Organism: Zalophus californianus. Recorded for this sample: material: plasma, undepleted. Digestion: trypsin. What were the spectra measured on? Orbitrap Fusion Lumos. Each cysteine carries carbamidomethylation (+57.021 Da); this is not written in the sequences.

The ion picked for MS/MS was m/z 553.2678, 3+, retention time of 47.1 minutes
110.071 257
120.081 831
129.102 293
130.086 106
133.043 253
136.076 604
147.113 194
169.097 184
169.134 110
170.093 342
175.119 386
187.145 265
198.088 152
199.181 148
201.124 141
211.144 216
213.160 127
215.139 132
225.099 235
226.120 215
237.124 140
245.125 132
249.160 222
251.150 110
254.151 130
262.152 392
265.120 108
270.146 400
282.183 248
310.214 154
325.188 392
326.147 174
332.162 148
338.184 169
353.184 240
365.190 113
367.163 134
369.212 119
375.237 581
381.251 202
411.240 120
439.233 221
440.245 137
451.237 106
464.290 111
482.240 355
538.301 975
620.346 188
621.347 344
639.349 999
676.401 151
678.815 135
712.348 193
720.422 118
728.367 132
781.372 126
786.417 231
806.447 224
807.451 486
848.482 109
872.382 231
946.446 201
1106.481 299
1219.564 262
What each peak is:
175.119: y1+
262.152: y2+
375.237: y3+
538.301: y4+
639.349: y5+
786.417: y6+
946.446: y7+
1106.481: y8+
1219.564: y9+
678.815: y10++
215.139: b2+
439.233: b4+
712.348: b6+
872.382: b7+
245.125: y2-NH3+
187.145: a2+
201.124: internal IS
225.099: internal SH
237.124: internal TY-CO
251.150: internal HL
265.120: internal TY
326.147: internal TSH
338.184: internal SHL
110.071: immonium H
120.081: immonium F
133.043: immonium C(cam)
136.076: immonium Y
Top hit: LTSHLCCFTYISR
Estimated confidence: very high, 99%
Precursor error: +3.8 ppm; Protein: Regakine-1-like (LOC113939711, A0A6J2FQ28); Species: Zalophus californianus